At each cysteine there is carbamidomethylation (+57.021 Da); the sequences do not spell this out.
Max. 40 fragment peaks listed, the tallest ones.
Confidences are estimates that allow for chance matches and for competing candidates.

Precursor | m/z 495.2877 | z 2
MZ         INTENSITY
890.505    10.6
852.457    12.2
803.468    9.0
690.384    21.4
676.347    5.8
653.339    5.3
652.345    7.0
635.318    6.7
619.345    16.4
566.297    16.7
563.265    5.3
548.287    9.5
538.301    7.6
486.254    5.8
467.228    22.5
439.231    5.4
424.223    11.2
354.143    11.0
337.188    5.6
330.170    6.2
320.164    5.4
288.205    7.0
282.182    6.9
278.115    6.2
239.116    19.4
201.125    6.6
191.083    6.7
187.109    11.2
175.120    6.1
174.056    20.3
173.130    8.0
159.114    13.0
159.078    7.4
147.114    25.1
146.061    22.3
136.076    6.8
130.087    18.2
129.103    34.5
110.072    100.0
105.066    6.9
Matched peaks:
y1 +K	147.114
y6	619.345
y7 +A	690.384
y8 +L	803.468
y9 +S	890.505
b2 +VS	187.109
y1-H2O	129.103
y1-NH3	130.087
y2-NH3	201.125
b3-H2O	282.182
a2	159.114
Best match: VSLASSNLAK 99%
Modified residues: none; Calculated monoisotopic mass: 988.5553 Da; Precursor error: +5.6 ppm; Share of listed intensity explained: 32%; Cleavages seen: 5 of 9; Source protein: Cytosolic juvenile hormone binding protein 36 kDa subunit (cJHBP, Q9U557); Protein positions: 141-150; Taxon: Bombyx mori; Stretches of unproven order: S5-A9

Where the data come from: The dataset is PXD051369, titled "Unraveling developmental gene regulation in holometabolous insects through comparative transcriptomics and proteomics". Organism(s): Bombyx mori. Experimental condition: material: whole animal; time: egg, freshly laid (white); stage: egg. The enzyme used for digestion was trypsin. Fragment spectra were generated by HCD and measured on Orbitrap Exploris 480.